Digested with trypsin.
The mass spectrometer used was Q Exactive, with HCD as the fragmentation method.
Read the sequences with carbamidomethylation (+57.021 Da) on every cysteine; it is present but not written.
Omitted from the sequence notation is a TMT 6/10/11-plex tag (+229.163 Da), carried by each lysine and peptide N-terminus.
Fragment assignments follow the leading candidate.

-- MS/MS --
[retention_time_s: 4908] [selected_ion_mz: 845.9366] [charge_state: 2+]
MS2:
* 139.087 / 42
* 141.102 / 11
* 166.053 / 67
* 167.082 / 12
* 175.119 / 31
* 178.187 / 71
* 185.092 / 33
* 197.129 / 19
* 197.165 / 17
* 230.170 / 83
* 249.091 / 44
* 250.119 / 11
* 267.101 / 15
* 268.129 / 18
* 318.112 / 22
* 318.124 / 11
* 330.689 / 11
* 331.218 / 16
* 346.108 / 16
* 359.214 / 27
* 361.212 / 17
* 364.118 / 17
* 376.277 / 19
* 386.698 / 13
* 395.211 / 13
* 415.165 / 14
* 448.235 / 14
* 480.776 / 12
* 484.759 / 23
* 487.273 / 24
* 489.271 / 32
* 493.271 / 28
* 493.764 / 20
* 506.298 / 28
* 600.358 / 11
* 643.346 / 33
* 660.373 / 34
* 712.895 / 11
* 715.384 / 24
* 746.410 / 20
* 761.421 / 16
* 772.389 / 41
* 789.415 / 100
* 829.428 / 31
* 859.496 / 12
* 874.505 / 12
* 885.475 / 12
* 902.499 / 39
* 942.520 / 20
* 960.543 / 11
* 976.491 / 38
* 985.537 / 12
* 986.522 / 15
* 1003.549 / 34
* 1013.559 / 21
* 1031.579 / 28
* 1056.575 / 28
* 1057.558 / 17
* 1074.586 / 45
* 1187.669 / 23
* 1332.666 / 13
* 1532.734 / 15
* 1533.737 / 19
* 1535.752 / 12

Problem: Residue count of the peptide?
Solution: 12 residues long.

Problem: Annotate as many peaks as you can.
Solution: 175.119 is y1, 230.170 is intact tag, 318.124 is y2-NH3, 331.218 is a1, 359.214 is b1, 448.235 is y3, 487.273 is b2, 600.358 is b3, 715.384 is b4, 829.428 is b5, 942.520 is b6, 976.491 is y8, 1332.666 is y11

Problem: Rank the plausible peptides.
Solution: EQIDNLATELCR (prob. 99%)

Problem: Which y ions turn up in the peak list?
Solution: y1, y3, y8 and y11.

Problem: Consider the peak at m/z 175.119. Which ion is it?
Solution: The ion y1 accounts for m/z 175.119: the last residue (R), charge 1+.